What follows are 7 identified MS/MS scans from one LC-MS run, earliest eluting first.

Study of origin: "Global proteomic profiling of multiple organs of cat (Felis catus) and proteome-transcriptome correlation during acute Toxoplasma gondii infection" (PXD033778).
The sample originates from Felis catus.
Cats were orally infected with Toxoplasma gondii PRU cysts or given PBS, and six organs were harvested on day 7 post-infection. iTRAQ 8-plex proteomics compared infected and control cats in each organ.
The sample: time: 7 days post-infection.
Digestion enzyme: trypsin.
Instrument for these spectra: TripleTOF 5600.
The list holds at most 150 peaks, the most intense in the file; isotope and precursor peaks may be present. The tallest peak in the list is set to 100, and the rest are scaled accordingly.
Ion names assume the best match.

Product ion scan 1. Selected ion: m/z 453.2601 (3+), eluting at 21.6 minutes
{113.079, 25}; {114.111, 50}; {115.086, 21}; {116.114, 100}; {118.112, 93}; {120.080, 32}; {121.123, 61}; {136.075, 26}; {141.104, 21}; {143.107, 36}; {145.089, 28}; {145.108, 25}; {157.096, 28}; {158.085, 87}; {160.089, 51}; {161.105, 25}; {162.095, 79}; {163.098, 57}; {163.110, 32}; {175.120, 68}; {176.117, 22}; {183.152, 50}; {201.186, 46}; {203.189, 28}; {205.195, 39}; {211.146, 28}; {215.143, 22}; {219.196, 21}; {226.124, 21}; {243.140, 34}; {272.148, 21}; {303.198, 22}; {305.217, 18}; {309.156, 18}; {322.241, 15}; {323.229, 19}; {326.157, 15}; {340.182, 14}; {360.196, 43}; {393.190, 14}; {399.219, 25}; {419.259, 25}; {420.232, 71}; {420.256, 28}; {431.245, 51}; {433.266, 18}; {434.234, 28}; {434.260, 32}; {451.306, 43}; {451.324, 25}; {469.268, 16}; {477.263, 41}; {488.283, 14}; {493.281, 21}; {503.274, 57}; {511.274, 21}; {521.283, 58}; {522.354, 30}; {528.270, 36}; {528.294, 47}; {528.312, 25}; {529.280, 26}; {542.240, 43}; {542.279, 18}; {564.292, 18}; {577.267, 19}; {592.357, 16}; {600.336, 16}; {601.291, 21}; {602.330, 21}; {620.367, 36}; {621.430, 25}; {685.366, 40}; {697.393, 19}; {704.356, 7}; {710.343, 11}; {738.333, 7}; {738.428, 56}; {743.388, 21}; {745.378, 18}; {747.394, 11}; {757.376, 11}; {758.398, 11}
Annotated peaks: 175.120 [y1 +R], 360.196 [y4 +GGA], 431.245 [y5 +A], 528.294 [y6 +P], 738.428 [y8 +PL], 419.259 [y9^2 +V], 420.232 [b1 +[iTRAQ8plex]-D], 521.283 [b2 +T], 620.367 [b3 +V], 503.274 [b2-H2O], 592.357 [a3], 493.281 [internal PLPAGG], 114.111 [reporter ion], 116.114 [reporter ion], 118.112 [reporter ion]
Shortlist: {"[iTRAQ8plex]-DTVPLPAGGAR": 0.95}
Order not shown by the fragments: P4-L5, G8-A10

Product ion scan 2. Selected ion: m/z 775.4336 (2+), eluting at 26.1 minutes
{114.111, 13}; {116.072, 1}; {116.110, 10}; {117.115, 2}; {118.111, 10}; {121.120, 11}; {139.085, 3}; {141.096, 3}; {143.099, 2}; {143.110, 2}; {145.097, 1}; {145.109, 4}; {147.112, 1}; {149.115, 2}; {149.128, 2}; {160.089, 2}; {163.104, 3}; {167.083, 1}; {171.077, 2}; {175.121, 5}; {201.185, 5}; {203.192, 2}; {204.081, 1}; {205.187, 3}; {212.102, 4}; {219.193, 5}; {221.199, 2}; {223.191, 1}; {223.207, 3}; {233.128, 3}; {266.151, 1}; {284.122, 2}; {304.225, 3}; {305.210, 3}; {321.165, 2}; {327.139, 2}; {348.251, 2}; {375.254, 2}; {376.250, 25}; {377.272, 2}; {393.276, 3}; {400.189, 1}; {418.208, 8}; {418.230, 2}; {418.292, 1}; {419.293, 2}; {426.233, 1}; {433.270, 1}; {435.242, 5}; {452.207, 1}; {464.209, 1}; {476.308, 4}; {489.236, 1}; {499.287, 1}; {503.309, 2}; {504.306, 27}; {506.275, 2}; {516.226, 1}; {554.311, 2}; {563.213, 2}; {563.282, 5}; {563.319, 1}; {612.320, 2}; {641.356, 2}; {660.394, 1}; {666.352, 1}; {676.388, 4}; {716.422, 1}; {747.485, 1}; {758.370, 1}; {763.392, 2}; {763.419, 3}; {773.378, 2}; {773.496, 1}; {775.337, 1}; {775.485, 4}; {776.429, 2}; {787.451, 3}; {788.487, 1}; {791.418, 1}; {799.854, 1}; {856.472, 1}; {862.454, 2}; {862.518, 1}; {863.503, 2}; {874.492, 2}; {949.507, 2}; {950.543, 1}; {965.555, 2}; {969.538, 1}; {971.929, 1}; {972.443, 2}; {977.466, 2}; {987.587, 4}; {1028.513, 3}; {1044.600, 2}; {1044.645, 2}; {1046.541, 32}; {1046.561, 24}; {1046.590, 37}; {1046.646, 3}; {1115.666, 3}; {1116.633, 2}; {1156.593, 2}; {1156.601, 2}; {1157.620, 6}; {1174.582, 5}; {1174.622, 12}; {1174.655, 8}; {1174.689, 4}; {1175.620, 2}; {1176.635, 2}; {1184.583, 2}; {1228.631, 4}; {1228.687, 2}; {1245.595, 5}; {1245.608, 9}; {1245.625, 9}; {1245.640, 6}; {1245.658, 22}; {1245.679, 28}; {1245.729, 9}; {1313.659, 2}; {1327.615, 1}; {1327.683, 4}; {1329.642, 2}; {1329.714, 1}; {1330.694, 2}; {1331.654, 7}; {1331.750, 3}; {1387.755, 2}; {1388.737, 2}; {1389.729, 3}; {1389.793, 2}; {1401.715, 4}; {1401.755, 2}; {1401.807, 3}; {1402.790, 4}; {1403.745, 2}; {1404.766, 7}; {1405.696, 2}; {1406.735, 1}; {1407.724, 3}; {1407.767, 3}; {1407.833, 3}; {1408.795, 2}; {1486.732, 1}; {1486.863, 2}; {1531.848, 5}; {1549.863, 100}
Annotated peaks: 175.121 [y1 +R], 435.242 [y3 +PY], 506.275 [y4 +A], 676.388 [y6 +LG], 763.419 [y7 +S], 949.507 [y9 +SV], 1046.561 [y10 +P], 1174.622 [y11 +Q], 376.250 [b1 +[iTRAQ8plex]-A], 504.306 [b2 +Q], 787.451 [b5 +PSV], 874.492 [b6 +S], 987.587 [b7 +L], 1044.600 [b8 +G], 418.208 [y3-NH3], 1156.601 [y11-H2O], 856.472 [b6-H2O], 348.251 [a1], 476.308 [a2], 1549.863 [p], 305.210 [intact tag], 114.111 [reporter ion], 116.110 [reporter ion], 117.115 [reporter ion], 118.111 [reporter ion], 121.120 [reporter ion], 1175.620 [y11 13C]
Shortlist: {"[iTRAQ8plex]-AQPSVSLGAPYR": 0.99}
Order not shown by the fragments: S4-V5, P10-Y11

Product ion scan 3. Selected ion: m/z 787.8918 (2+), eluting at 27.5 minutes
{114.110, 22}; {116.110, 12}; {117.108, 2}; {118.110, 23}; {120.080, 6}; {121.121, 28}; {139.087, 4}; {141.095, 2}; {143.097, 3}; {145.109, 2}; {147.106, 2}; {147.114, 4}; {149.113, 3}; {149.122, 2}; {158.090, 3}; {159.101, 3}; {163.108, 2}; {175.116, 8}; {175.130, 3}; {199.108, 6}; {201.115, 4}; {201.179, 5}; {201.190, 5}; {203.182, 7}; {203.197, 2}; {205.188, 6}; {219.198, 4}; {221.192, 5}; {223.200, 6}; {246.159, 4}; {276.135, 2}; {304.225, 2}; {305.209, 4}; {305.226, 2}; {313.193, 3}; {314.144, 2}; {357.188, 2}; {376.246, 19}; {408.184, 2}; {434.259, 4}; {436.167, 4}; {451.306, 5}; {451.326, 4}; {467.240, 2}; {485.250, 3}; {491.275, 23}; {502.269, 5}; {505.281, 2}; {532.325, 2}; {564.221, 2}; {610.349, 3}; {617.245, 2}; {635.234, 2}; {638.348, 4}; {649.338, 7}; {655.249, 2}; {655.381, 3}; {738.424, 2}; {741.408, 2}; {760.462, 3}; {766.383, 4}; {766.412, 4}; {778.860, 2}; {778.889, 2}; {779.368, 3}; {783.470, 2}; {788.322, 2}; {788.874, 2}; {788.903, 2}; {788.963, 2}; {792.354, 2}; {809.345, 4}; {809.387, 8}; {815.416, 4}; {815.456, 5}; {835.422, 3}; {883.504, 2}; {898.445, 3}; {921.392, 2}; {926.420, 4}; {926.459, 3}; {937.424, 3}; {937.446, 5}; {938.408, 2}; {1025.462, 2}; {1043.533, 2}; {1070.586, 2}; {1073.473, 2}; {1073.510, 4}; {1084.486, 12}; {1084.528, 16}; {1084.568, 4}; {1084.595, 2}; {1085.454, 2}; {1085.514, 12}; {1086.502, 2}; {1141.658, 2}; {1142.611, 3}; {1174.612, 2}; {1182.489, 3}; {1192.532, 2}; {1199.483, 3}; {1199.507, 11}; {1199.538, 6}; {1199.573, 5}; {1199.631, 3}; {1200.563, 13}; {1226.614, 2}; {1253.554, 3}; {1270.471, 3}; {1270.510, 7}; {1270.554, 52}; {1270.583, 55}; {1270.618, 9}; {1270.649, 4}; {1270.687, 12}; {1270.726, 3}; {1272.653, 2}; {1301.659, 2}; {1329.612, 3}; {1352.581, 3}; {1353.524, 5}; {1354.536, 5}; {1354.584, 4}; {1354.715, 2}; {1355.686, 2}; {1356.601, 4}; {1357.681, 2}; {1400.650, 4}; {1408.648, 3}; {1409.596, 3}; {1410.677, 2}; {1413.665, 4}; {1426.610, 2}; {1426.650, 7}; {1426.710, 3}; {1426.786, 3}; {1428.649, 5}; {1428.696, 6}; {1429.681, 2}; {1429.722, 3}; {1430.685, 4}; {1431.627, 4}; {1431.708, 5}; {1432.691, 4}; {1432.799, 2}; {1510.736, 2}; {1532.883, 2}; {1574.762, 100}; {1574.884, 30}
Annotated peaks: 175.116 [y1 +R], 246.159 [y2 +A], 502.269 [y4 +QQ], 649.338 [y5 +F], 809.387 [y6 +C[Carbamidomethyl]], 937.424 [y7 +Q], 1084.486 [y8 +F], 1199.538 [y9 +D], 376.246 [b1 +[iTRAQ8plex]-A], 491.275 [b2 +D], 638.348 [b3 +F], 766.412 [b4 +Q], 926.420 [b5 +C[Carbamidomethyl]], 1073.510 [b6 +F], 1329.612 [b8 +QQ], 1400.650 [b9 +A], 158.090 [y1-NH3], 357.188 [y3-NH3], 485.250 [y4-NH3], 792.354 [y6-NH3], 1182.489 [y9-NH3], 610.349 [a3], 778.889 [p-H2O^2], 779.368 [p-NH3^2], 1574.762 [p], 305.209 [intact tag], 114.110 [reporter ion], 116.110 [reporter ion], 117.108 [reporter ion], 118.110 [reporter ion], 121.121 [reporter ion]
Shortlist: {"[iTRAQ8plex]-ADFQC[Carbamidomethyl]FQQAR": 0.90}
Order not shown by the fragments: none

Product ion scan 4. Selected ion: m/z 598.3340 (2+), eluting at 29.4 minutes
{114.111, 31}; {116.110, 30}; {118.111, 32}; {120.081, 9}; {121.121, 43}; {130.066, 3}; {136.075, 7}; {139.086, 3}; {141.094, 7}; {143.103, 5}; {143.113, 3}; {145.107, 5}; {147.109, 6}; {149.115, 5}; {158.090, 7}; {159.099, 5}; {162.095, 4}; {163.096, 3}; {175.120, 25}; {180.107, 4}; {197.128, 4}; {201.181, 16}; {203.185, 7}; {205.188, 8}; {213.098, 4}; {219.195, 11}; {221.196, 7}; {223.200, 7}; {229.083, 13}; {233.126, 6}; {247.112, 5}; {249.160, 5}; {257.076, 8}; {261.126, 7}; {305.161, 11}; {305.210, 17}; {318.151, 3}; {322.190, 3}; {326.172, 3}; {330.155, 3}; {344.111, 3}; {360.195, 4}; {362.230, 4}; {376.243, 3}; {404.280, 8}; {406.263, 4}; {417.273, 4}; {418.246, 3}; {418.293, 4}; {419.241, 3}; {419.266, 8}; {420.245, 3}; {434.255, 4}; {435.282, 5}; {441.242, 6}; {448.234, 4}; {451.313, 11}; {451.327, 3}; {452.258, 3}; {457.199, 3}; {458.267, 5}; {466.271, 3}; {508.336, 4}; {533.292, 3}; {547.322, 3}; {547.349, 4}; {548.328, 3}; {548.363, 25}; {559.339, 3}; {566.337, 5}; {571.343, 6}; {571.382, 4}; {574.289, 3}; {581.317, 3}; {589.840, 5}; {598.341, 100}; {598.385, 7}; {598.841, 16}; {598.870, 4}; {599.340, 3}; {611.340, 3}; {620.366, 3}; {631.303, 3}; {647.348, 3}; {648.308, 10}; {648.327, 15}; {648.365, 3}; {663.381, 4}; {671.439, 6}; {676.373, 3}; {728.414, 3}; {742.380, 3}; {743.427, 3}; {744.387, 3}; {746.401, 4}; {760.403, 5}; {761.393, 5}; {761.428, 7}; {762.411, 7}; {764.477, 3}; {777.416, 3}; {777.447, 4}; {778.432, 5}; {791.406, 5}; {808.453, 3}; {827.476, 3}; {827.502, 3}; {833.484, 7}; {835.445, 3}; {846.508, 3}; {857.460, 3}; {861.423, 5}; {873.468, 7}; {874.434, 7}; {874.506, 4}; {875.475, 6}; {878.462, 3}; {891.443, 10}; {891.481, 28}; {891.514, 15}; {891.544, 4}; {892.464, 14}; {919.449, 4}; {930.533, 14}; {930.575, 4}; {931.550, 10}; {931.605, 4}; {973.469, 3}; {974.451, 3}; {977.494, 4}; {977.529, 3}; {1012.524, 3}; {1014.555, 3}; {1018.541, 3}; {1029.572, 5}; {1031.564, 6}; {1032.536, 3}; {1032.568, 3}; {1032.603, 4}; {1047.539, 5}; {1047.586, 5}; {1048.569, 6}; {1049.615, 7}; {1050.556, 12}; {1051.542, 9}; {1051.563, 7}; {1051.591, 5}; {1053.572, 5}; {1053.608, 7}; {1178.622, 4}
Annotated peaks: 175.120 [y1 +R], 322.190 [y2 +F], 548.363 [y4 +LL], 663.381 [y5 +D], 777.416 [y6 +N], 533.292 [b2 +[iTRAQ8plex]-NN], 648.327 [b3 +D], 874.506 [b5 +LL], 158.090 [y1-NH3], 305.161 [y2-NH3], 418.246 [y3-NH3], 760.403 [y6-NH3], 631.303 [b3-NH3], 744.387 [b4-NH3], 857.460 [b5-NH3], 846.508 [a5], 589.840 [p-NH3^2], 598.341 [p^2], 114.111 [reporter ion], 116.110 [reporter ion], 118.111 [reporter ion], 121.121 [reporter ion], 598.841 [p^2 13C], 599.340 [p^2 13C2]
Shortlist: {"[iTRAQ8plex]-NNDLLFR": 0.90}
Order not shown by the fragments: none

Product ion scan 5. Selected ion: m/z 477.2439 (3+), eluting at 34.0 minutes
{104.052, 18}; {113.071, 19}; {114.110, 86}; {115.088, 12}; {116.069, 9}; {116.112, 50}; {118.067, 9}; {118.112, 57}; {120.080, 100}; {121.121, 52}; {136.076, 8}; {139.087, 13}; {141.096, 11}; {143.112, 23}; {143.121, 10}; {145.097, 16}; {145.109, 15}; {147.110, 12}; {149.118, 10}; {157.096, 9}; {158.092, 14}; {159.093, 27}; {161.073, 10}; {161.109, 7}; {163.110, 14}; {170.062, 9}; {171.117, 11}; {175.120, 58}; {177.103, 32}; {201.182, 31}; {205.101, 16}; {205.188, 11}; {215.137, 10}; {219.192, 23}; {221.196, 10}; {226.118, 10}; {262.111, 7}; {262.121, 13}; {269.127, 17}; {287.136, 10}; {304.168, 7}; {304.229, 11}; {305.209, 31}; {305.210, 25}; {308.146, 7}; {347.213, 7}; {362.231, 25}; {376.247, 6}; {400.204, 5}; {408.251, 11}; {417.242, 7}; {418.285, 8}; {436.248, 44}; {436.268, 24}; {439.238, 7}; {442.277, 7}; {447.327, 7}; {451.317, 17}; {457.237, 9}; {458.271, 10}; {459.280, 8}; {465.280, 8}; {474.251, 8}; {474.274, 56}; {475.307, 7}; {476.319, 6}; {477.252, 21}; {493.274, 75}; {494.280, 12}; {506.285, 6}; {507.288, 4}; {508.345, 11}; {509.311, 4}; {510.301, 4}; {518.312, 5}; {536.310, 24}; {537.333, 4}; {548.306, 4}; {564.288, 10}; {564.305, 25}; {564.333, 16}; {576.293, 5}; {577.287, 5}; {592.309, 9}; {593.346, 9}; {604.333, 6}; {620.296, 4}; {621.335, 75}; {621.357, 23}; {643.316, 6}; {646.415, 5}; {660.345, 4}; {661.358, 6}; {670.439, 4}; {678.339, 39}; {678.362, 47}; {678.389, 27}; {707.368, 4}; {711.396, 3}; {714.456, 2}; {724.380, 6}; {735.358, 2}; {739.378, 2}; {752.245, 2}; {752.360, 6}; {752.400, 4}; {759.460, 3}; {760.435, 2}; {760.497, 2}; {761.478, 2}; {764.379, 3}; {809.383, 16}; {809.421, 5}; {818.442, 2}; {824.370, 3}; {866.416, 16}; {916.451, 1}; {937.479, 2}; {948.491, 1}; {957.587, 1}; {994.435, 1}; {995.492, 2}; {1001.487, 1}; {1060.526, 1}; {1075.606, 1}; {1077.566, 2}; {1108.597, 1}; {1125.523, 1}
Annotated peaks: 175.120 [y1 +R], 417.242 [y3 +LE], 474.274 [y4 +G], 678.362 [y6 +GF], 866.416 [y8 +GM], 436.248 [b1 +[iTRAQ8plex]-M], 493.274 [b2 +G], 564.305 [b3 +A], 621.335 [b4 +G], 752.360 [b5 +M], 809.383 [b6 +G], 158.092 [y1-NH3], 287.136 [y2-NH3], 457.237 [y4-NH3], 660.345 [y6-H2O], 408.251 [a1], 465.280 [a2], 536.310 [a3], 724.380 [a5], 104.052 [immonium M], 305.210 [intact tag], 114.110 [reporter ion], 116.112 [reporter ion], 118.112 [reporter ion], 121.121 [reporter ion], 494.280 [b2 13C]
Shortlist: {"[iTRAQ8plex]-MGAGMGFGLER": 0.99}
Order not shown by the fragments: L9-E10

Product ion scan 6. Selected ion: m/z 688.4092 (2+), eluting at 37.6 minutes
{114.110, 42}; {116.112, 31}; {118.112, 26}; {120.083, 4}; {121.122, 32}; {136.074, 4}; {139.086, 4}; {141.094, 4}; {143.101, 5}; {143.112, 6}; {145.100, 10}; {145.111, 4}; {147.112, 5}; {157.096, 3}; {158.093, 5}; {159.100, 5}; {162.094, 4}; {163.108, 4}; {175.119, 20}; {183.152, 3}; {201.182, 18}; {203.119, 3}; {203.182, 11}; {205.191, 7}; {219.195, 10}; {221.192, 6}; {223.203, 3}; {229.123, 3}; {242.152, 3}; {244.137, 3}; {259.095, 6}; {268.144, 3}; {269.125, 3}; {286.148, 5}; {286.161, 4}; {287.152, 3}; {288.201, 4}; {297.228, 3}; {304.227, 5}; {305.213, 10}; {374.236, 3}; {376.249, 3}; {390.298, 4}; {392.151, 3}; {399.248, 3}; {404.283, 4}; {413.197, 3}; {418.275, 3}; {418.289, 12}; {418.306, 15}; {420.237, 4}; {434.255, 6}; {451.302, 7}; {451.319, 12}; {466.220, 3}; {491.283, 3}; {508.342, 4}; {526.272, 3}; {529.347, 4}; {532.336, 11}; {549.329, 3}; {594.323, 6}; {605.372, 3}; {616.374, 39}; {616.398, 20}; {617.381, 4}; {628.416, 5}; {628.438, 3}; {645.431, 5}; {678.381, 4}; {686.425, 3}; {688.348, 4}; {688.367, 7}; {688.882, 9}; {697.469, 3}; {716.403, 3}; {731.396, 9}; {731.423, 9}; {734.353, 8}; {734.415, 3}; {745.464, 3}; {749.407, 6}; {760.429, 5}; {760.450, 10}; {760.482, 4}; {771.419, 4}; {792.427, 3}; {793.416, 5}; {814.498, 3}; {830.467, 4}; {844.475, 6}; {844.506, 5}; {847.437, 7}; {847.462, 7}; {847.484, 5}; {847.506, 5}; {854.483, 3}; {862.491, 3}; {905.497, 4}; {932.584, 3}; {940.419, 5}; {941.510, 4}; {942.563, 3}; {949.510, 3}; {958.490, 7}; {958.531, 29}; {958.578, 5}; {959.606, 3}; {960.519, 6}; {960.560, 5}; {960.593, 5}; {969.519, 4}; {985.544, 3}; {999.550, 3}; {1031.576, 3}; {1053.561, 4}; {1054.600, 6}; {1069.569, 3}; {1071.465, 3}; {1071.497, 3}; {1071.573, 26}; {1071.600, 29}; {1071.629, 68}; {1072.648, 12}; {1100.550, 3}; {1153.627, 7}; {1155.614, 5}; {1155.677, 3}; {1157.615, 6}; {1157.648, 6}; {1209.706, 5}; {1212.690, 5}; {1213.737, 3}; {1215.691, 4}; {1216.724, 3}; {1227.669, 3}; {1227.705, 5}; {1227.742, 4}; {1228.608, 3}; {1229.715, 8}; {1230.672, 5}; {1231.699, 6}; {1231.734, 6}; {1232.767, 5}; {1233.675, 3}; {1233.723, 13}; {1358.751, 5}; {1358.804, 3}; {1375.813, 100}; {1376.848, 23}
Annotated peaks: 175.119 [y1 +R], 529.347 [y4 +IIQ], 616.374 [y5 +S], 731.396 [y6 +D], 844.475 [y7 +I], 958.531 [y8 +N], 418.289 [b1 +[iTRAQ8plex]-L], 532.336 [b2 +N], 645.431 [b3 +I], 760.450 [b4 +D], 847.484 [b5 +S], 960.560 [b6 +I], 158.093 [y1-NH3], 286.148 [y2-NH3], 941.510 [y8-NH3], 830.467 [b5-NH3], 942.563 [b6-H2O], 390.298 [a1], 1375.813 [p], 305.213 [intact tag], 114.110 [reporter ion], 116.112 [reporter ion], 118.112 [reporter ion], 121.122 [reporter ion], 617.381 [y5 13C]
Shortlist: {"[iTRAQ8plex]-LNIDSIIQR": 0.99}
Order not shown by the fragments: I7-Q8

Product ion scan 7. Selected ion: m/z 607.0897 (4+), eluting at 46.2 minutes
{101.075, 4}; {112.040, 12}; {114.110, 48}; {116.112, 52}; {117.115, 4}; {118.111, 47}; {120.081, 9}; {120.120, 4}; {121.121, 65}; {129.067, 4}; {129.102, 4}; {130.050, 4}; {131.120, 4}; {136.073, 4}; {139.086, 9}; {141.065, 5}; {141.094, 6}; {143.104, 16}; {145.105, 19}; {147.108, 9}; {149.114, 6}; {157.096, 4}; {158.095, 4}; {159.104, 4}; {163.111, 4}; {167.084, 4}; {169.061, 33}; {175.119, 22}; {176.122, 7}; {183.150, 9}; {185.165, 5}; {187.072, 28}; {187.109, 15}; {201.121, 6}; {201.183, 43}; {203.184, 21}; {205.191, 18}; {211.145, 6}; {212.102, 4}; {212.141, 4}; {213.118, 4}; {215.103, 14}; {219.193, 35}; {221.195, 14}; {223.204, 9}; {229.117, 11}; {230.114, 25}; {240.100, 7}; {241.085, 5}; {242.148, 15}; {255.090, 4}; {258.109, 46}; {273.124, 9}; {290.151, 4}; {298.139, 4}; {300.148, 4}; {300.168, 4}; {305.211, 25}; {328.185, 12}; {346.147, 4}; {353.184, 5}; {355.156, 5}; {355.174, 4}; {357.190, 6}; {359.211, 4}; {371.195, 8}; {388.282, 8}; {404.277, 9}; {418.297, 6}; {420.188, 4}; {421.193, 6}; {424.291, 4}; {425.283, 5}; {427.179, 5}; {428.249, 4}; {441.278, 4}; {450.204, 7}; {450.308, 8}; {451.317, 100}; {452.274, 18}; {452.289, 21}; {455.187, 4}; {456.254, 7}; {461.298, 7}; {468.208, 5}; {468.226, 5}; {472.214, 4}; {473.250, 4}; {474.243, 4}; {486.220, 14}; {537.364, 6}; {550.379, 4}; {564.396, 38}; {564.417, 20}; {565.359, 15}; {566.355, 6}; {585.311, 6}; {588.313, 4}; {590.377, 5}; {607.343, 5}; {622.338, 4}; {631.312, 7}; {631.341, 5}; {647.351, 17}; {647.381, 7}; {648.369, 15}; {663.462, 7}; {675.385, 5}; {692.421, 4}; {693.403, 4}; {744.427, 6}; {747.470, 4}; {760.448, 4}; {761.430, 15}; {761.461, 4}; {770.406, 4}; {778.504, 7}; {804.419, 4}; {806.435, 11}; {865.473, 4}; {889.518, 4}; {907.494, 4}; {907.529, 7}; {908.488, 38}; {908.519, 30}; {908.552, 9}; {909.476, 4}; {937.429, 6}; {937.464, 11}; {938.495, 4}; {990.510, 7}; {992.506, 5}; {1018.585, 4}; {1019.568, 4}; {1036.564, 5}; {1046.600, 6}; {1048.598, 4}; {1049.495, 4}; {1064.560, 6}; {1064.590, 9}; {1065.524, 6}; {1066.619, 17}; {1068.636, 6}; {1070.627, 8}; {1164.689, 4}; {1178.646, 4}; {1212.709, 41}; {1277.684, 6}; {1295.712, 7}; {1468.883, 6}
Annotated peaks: 451.317 [y1 +K[iTRAQ8plex]], 564.396 [y2 +L], 663.462 [y3 +V], 778.504 [y4 +D], 907.529 [y5 +E], 1036.564 [y6 +E], 1468.883 [y7 +K[iTRAQ8plex]], 647.381 [y11^3], 130.050 [b1 +[Acetyl]-S], 187.072 [b2 +G], 258.109 [b3 +A], 371.195 [b4 +L], 486.220 [b5 +D], 761.461 [y4-NH3], 889.518 [y5-H2O], 1018.585 [y6-H2O], 1019.568 [y6-NH3], 169.061 [b2-H2O], 240.100 [b3-H2O], 353.184 [b4-H2O], 468.208 [b5-H2O], 230.114 [a3], 242.148 [internal GAL], 328.185 [internal LDV], 305.211 [intact tag], 114.110 [reporter ion], 116.112 [reporter ion], 117.115 [reporter ion], 118.111 [reporter ion], 120.120 [reporter ion], 121.121 [reporter ion]
Shortlist: {"[Acetyl]-SGALDVLQMK[iTRAQ8plex]EEDVLK[iTRAQ8plex]": 0.99}
Order not shown by the fragments: V6-M9